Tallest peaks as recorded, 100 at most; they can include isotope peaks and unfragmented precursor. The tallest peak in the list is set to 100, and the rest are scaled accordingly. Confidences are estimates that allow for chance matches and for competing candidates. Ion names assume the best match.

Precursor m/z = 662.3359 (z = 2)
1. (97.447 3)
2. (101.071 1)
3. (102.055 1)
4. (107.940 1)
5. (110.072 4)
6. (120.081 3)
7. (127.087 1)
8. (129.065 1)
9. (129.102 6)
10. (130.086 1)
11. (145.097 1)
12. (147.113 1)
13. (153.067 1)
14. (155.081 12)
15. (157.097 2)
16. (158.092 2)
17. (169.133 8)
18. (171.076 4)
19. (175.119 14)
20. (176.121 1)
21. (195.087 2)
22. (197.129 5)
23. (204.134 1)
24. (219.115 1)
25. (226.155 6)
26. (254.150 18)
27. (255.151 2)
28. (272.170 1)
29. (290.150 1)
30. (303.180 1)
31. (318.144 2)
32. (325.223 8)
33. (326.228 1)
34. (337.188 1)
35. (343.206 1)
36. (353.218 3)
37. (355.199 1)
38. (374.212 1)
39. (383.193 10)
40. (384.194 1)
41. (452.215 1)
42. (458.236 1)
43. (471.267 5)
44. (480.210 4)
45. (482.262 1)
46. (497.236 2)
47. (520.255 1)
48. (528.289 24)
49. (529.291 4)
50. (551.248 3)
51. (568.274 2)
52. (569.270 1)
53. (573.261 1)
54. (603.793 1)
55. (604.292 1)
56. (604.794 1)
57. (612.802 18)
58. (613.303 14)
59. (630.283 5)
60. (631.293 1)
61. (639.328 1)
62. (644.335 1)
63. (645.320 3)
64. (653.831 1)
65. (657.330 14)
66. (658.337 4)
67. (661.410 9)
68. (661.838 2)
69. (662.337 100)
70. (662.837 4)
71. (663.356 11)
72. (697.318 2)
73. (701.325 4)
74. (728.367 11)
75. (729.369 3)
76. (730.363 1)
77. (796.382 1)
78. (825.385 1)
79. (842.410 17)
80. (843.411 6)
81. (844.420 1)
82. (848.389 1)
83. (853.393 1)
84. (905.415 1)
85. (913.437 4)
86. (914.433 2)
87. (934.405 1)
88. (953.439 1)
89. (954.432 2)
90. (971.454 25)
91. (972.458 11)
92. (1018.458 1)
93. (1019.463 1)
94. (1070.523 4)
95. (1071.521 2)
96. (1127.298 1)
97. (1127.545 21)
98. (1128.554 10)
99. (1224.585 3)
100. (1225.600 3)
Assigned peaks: y1 175.119, y2 303.180, y3 374.212, y4 471.267, y5 528.289, y6 657.330, y7 728.367, y8 842.410, y9 971.454, y10 1070.523, y11 1127.545, y12 1224.585, y12++ 612.802, b2 197.129, b3 254.150, b4 353.218, b5 482.262, b8 796.382, y1-NH3 158.092, y8-NH3 825.385, y9-H2O 953.439, y9-NH3 954.432, y12-H2O++ 603.793, y12-NH3++ 604.292, a2 169.133, a3 226.155, a4 325.223, prec++ 662.337, PG-CO internal 127.087, GV-CO internal 129.102, PG internal 155.081, GV internal 157.097, PGVE internal 383.193, PGVEN internal 497.236, PGVENA internal 568.274, imm Q 101.071, imm E 102.055, y1 iso1 176.121, b3 iso1 255.151, a4 iso1 326.228, PGVE internal iso1 384.194, y5 iso1 529.291, y12-NH3++ iso1 604.794, y12++ iso1 613.303, y6 iso1 658.337, prec++ iso1 662.837, y7 iso1 729.369, y8 iso1 843.411, y8 iso2 844.420, y9 iso1 972.458, y10 iso1 1071.521, y11 iso1 1128.554
Peptide candidates:
* VPGVENAEGPAQR 99%
Calculated monoisotopic mass: 1322.6579 Da
Error: -0.5 ppm
Backbone bonds with an ion: 12 of 12
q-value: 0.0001
Taxon: Mus musculus
Precursor neutral mass: 1322.657 Da
Stretches of unproven order: none

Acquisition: Sample organism: Mus musculus. The study asks whether activated Gαo directly binds effector proteins in the brain. Gαo complexes were immunopurified from mouse brain lysates pretreated with GDP or GTPγS, with control IgG immunoprecipitations as negative controls, in triplicate, and analysed by LC-MS/MS to find proteins enriched with active Gαo. Proteolytic enzyme: trypsin. Peptides were fragmented with HCD and the spectra were recorded on Q Exactive Plus.